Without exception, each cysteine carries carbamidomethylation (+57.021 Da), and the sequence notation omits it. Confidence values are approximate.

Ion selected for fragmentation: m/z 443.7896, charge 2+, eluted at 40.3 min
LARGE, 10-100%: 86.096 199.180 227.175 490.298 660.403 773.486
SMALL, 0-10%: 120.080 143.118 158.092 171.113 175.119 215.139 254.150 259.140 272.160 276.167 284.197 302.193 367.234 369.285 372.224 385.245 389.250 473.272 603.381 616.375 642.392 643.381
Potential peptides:
- ILGITLTR [99%]
Modifications: none
Formula: C40H75N11O11
Calculated monoisotopic mass: 885.5648 Da
Bond coverage: 7 of 7
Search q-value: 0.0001
From protein: DNA mismatch repair protein MutS (mutS, A0AAD1BGT8)
Organism: Prevotella intermedia
Precursor neutral mass: 885.565 Da
Order not shown by the fragments: none
Peak labels: 660.403 [y6]; 86.096 [imm. L/I]; 199.180 [a2]; 773.486 [y7]; 490.298 [y4]; 227.175 [b2]; 284.197 [b3]; 175.119 [y1]; 603.381 [y5]; 272.160 [internal GIT]; 259.140 [y2-NH3]; 389.250 [y3]; 143.118 [internal LG-CO]; 215.139 [internal IT]; 372.224 [y3-NH3]; 171.113 [internal LG]; 276.167 [y2]; 643.381 [y6-NH3]; 473.272 [y4-NH3]; 642.392 [y6-H2O]; 254.150 [internal GIT-H2O]; 385.245 [internal LGIT]; 302.193 [y5++]; 158.092 [y1-NH3]

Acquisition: organism=Prevotella intermedia ATCC 25611 = DSM 20706. The study characterises C-terminal glycosylation and signal cleavage of type IX secretion system cargo proteins in Prevotella intermedia, which carry short or long C-terminal signal domains. Membrane and outer membrane vesicle fractions were partially deglycosylated, separated by SDS-PAGE into gel segments and analysed by LC-MS/MS; culture fluid proteins below 10 kDa were analysed to locate cleavage sites. Recorded for this sample: strain: ATCC 25611; medium: brain-heart infusion and tryptic soy broth with hemin, vitamin K and cysteine; time: 24 h growth. The protease used was trypsin. For these measurements the instrument was Orbitrap Fusion Lumos.